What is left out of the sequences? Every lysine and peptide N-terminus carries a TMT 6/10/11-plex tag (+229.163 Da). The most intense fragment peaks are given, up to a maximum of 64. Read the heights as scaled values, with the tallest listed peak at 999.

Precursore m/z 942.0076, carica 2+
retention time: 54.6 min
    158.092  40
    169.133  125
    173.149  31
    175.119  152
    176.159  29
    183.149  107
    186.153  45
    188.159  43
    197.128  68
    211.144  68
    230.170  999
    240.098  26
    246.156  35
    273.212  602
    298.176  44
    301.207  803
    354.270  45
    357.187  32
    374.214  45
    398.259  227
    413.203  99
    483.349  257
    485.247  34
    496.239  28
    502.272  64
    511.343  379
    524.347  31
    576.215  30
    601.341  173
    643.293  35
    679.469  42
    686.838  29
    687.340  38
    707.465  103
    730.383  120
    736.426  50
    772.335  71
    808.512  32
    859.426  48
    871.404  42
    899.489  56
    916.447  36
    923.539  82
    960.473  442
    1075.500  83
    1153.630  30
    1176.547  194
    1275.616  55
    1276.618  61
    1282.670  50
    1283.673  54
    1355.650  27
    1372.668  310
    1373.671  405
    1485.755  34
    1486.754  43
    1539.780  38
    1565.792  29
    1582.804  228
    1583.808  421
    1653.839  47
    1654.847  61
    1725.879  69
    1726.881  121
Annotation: 175.119 [y_1], 246.156 [y_2], 374.214 [y_3], 502.272 [y_4], 601.341 [y_5], 730.383 [y_6], 859.426 [y_7], 960.473 [y_8], 1075.500 [y_9], 1176.547 [y_10], 1275.616 [y_11], 1372.668 [y_12], 686.838 [y_12++], 1485.755 [y_13], 1582.804 [y_14], 301.207 [b_1], 398.259 [b_2], 511.343 [b_3], 707.465 [b_5], 808.512 [b_6], 923.539 [b_7], 1153.630 [b_9], 1282.670 [b_10], 158.092 [y_1-NH3], 357.187 [y_3-NH3], 485.247 [y_4-NH3], 1355.650 [y_12-NH3], 1565.792 [y_14-NH3], 273.212 [a_1], 483.349 [a_3], 679.469 [a_5], 169.133 [internal PV-CO], 183.149 [internal PL-CO], 197.128 [internal PV], 211.144 [internal PL], 298.176 [internal PVT], 413.203 [internal PVTD], 643.293 [internal PVTDTE], 230.170 [cleaved tag], 687.340 [y_12++ M+1], 1276.618 [y_11 M+1], 1283.673 [b_10 M+1], 1373.671 [y_12 M+1], 1486.754 [y_13 M+1], 1583.808 [y_14 M+1]
Rank 1: APLPVTDTEEVQQAR [very high, 99%]
Chemical formula: C78[13C]4H136N21[15N]O28; Calculated monoisotopic mass: 1881.9999 Da; Matched intensity: 89%; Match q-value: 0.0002; Protein match: Cuticular protein 72Ec (Cpr72Ec, Q9VV46); Residues: 103-117; Species: Drosophila melanogaster; Neutral mass: 1882.001 Da

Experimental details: Organism(s): Drosophila melanogaster. The sample: run type: fraction series; strain: w1118; material: thorax (skeletal muscle), male; mixed conditions: age 1 week and 8 weeks; fraction: 9. Protease used: trypsin. The measurements used Orbitrap Fusion as the mass spectrometer and HCD for fragmentation.